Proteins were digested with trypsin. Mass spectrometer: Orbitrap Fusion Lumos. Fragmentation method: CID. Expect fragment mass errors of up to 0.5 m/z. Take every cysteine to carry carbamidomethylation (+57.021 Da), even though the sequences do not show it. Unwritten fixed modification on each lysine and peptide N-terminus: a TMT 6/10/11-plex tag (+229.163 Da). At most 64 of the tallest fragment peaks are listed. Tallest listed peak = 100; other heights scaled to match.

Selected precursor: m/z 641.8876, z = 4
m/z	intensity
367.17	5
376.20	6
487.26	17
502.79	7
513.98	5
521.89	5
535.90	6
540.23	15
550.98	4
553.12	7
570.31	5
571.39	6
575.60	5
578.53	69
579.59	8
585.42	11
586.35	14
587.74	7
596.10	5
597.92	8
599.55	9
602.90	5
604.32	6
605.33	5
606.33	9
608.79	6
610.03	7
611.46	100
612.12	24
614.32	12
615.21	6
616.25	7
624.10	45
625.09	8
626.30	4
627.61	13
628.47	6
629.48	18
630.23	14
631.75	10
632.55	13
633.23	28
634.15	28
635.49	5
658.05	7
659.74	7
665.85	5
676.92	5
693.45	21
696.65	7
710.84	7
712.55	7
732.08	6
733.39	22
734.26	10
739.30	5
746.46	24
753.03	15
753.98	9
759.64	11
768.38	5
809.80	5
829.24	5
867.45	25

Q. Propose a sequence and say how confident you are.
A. LLDKAGVPPGVINVVFGTGPR
Posterior probability: 98%

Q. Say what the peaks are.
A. b7^2 = 578.53; y6 = 634.15; b13^2 = 867.45; y7 = 733.39; y5 = 487.26; y7 iso1 = 734.26; b3 = 571.39

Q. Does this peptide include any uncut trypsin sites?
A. 1 (after K4).

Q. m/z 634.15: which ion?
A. The peak at m/z 634.15 belongs to y6, i.e. the last 6 residues (FGTGPR), charge 1+.